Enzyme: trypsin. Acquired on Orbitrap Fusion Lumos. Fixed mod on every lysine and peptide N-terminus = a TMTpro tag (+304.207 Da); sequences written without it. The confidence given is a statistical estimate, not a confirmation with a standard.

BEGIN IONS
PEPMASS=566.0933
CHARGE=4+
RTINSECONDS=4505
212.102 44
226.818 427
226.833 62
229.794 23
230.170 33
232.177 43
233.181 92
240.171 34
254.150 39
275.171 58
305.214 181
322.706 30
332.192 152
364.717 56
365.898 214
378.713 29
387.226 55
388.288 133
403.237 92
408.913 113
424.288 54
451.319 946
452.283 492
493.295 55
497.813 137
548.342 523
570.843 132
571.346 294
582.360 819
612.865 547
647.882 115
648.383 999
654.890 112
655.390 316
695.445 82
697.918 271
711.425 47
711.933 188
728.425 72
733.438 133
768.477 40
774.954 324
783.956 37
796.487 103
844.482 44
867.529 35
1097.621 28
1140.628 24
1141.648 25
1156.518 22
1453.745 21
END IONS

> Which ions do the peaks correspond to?
y1 (451.319) | y2 (582.360) | y3 (695.445) | y4 (796.487) | y5 (867.529) | b1 (452.283) | b4++ (548.342) | b5++ (612.865) | b6++ (648.383) | b7++ (697.918) | b8++ (733.438) | b9++ (783.956) | b9-H2O++ (774.954) | a1 (424.288) | int. PN (212.102) | int. PNKEA (844.482) | tag ion (305.214)

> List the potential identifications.
- FPNKEAVATIMK	99%

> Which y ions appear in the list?
y1, y2, y3, y4 and y5.

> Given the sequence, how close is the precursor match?
The theoretical m/z is 566.0932, which gives an error of +0.3 ppm.